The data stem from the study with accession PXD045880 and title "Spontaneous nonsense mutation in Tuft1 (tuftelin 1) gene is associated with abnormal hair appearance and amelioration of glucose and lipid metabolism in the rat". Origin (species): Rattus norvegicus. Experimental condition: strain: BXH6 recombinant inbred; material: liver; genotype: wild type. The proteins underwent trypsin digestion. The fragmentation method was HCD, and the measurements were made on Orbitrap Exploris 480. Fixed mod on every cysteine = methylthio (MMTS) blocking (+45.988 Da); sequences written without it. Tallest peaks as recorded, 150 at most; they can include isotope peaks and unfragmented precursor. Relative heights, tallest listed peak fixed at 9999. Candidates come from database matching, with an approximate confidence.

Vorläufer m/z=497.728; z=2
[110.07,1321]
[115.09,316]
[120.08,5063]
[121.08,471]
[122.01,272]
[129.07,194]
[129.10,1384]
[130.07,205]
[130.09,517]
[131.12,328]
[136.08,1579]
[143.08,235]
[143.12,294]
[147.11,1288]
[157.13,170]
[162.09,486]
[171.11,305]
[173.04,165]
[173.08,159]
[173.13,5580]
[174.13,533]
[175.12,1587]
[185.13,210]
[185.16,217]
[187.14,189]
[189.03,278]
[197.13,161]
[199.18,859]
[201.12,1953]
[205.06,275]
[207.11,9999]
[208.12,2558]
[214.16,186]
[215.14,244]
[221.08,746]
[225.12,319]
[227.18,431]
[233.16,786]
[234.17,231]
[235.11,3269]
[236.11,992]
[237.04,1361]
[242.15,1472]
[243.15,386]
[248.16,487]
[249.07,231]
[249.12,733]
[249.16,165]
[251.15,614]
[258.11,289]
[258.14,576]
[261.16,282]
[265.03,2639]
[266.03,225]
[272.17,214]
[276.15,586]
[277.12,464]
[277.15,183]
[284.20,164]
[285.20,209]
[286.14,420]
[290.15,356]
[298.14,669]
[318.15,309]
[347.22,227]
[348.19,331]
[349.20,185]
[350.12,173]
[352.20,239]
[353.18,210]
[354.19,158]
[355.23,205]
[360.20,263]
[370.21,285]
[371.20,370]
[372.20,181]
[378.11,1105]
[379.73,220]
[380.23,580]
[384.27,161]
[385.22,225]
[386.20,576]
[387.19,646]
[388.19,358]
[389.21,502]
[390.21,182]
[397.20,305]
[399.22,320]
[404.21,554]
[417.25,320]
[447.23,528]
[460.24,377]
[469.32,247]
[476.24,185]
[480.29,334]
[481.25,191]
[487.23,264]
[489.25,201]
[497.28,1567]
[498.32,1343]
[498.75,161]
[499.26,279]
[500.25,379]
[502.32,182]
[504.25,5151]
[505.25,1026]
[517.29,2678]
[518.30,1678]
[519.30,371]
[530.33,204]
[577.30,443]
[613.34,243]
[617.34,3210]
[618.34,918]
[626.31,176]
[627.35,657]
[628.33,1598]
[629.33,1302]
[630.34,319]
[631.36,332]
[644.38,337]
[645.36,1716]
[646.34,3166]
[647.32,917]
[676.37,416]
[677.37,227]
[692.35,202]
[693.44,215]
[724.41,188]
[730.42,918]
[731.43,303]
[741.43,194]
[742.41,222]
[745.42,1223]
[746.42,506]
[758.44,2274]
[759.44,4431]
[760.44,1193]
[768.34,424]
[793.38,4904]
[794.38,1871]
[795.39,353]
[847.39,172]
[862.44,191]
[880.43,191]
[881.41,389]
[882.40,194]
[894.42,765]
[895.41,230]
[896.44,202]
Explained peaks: 175.12 is y1 | 237.04 is a2 | 265.03 is b2 | 266.03 is b2 isotope | 350.12 is a3 | 360.20 is y3 | 378.11 is b3 | 447.23 is y4 | 487.23 is y5-NH3 | 504.25 is y5 | 505.25 is y5 isotope | 617.34 is y6 | 618.34 is y6 isotope | 730.42 is y7 | 731.43 is y7 isotope
First choice: DCLIGSGQR
Certainty: confident
Backbone bonds with an ion: 6 of 8
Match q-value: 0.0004
Species: Rattus norvegicus
Precursor neutral mass: 993.441 Da
Stretches of unproven order: D1-C2, G7-Q8
Looks chimeric with: SFIQLQEK [z=2] - 147.11 is y1 | 235.11 is b2 | 276.15 is y2 | 348.19 is b3 | 404.21 is y3 | 645.36 is y5 | 758.44 is y6